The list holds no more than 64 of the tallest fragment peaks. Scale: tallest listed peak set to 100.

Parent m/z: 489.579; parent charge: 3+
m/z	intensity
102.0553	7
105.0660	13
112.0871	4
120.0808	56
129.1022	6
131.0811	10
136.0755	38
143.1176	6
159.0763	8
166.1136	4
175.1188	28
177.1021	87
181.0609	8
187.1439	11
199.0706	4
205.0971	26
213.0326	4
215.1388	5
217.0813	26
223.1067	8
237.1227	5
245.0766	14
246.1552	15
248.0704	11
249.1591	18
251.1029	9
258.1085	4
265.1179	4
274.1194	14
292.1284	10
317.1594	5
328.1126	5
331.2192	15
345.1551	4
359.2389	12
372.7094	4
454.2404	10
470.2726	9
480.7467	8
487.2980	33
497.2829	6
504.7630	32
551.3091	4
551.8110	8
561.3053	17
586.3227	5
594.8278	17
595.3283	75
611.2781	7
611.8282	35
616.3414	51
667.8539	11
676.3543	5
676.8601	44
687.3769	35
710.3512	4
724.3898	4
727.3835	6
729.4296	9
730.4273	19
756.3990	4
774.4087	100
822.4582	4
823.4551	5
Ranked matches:
- DETLTYAQVDRR: firm
Modified residues: none | Monoisotopic mass: 1465.7161 Da | Matched intensity: 23% | Bond coverage: 8 of 11 | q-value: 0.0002 | From protein: Long-chain fatty acid transport protein 2 (Slc27a2, O35488) | Observed mass: 1465.715 Da
Ions assigned:
m/z 175.1188: y1
m/z 331.2192: y2
m/z 166.1136: y2(2+)
m/z 372.7094: y6(2+)
m/z 454.2404: y7(2+)
m/z 504.7630: y8(2+)
m/z 561.3053: y9(2+)
m/z 611.8282: y10(2+)
m/z 676.3543: y11(2+)
m/z 245.0766: b2
m/z 727.3835: y6-NH3
m/z 328.1126: b3-H2O
m/z 217.0813: a2
m/z 102.0553: E immonium
m/z 112.0871: R-NH3 immonium
m/z 136.0755: Y immonium

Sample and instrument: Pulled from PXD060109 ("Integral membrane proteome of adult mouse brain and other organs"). The material is from Mus musculus. Cleavage enzyme: trypsin.